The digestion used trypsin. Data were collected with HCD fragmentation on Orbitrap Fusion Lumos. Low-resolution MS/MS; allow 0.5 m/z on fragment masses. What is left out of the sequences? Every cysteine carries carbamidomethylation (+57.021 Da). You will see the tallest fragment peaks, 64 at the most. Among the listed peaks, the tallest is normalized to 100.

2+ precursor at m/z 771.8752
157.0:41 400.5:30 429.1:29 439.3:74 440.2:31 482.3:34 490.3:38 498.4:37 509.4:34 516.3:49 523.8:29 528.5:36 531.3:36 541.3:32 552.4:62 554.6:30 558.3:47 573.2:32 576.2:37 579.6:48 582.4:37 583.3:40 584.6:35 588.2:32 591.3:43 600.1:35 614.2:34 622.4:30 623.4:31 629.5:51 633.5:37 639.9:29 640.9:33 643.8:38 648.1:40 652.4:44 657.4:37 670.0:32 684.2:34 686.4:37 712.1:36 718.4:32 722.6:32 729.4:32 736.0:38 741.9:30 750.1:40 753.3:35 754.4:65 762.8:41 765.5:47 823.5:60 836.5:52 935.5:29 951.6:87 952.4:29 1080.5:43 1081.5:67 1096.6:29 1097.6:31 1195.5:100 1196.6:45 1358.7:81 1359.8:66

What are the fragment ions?
439.3 y(3) +TYR | 552.4 y(4) +L | 765.5 y(6) +NV | 836.5 y(7) +A | 951.6 y(8) +D | 1080.5 y(9) +E | 1195.5 y(10) +D | 1358.7 y(11) +Y | 762.8 precursor-H2O 2+ | 952.4 y(8) M+1 | 1196.6 y(10) M+1 | 1359.8 y(11) M+1

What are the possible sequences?
ALYDEDANVLTYR (prob. 0.99)

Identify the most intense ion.
Ion y(10) is the peak at m/z 1195.5: the last 10 residues (DEDANVLTYR), charge 1+.

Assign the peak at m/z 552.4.
Peak at m/z 552.4, assigned y(4): the last 4 residues (LTYR), charge 1+.